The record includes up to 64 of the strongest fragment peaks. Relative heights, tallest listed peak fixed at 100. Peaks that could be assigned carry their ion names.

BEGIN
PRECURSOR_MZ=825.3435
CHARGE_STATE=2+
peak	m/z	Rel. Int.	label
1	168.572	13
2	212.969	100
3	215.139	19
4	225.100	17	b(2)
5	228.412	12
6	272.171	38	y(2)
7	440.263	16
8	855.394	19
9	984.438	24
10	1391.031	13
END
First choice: HSSPHQSEDEEDPR
Conf.: 0.60
Other candidates: -
Precursor neutral mass: 1648.672 Da

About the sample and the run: The analysed material came from Homo sapiens. The sample: material: cells; extract: streptavidin pull-down of biotinylated proteins. The peptides result from digestion with trypsin. MS/MS acquired on Q Exactive HF. Where isotope peaks gave a fragment's charge, it was converted to its singly charged m/z.